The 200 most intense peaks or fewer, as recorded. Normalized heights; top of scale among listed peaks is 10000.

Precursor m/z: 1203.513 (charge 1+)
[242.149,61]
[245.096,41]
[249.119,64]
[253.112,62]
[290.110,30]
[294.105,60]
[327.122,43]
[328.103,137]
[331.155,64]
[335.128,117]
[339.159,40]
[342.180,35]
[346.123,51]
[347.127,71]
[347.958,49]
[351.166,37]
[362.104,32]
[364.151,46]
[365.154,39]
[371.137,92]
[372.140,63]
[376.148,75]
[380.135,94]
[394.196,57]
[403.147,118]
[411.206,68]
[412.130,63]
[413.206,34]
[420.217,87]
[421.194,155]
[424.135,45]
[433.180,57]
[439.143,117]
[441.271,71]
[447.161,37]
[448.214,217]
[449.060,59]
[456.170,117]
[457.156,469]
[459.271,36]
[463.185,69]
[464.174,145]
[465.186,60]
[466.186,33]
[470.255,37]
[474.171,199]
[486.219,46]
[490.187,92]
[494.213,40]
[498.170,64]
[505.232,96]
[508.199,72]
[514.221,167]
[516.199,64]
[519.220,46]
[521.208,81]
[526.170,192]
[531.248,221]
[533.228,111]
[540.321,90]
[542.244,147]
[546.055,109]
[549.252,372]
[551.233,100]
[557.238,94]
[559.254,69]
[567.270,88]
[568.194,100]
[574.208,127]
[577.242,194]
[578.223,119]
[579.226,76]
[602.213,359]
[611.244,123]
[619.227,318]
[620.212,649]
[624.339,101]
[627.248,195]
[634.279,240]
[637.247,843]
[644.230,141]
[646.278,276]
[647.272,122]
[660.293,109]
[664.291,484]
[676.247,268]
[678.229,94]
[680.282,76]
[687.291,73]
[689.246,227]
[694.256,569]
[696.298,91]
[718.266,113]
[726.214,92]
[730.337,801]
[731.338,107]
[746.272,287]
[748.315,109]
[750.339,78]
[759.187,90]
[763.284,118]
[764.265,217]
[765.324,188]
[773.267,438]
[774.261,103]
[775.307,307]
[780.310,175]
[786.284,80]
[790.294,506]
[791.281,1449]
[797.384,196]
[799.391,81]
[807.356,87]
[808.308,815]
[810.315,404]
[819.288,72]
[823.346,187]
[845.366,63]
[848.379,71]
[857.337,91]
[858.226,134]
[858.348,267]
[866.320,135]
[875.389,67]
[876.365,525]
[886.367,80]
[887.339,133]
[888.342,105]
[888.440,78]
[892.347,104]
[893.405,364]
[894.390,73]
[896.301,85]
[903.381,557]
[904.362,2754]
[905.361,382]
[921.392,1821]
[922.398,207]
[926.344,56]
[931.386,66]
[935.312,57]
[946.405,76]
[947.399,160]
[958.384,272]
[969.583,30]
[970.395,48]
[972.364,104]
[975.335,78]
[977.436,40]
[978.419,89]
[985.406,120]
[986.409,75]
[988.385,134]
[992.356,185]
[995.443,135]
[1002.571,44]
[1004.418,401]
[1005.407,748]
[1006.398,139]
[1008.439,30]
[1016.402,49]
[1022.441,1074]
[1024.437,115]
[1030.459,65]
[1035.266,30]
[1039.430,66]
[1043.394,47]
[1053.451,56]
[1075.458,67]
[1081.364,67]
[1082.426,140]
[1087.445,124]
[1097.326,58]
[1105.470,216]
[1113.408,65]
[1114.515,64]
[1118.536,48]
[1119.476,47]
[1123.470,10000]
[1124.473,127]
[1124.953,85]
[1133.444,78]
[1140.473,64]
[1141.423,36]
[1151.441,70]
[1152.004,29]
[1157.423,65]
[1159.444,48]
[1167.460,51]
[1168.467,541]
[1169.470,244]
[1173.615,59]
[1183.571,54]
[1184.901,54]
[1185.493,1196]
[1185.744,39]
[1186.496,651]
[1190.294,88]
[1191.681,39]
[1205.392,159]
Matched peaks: 335.128: YGN internal, 346.123: ESE internal, 448.214: YGNI internal, 464.174: EYGN internal, 567.270: y5, 619.227: b5-18, 620.212: b5-17, 637.247: b5, 676.247: b6-18, 694.256: b6, 730.337: y6, 731.338: y6 iso1, 780.310: a7, 790.294: b7-18, 791.281: b7-17, 808.308: b7, 893.405: a8, 903.381: b8-18, 904.362: b8-17, 905.361: b8-17 iso1, 921.392: b8, 922.398: b8 iso1, 946.405: y8, 1004.418: b9-18, 1005.407: b9-17, 1006.398: b9-17 iso1, 1022.441: b9, 1075.458: y9, 1185.493: prec-18, 1186.496: prec-18 iso1
Call: QESEYGNITY
Reliability: near certain
Modified residues: none
Formula: C52H74N12O21
Calculated mass: 1202.5091 Da
Share of listed intensity explained: 38%
Backbone bonds with an ion: 8 of 9
Protein match: Tyrosine-protein phosphatase non-receptor type 6 (PTPN6, P29350)
Protein positions: 532-541
Species: Homo sapiens
Neutral mass: 1202.506 Da
Order taken from the database: S3-E4

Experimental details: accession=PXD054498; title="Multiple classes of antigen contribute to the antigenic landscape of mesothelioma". The sample comes from Homo sapiens. These peptides were analyzed without prior protease digestion. The spectra were recorded on Bruker Daltonics timsTOF series.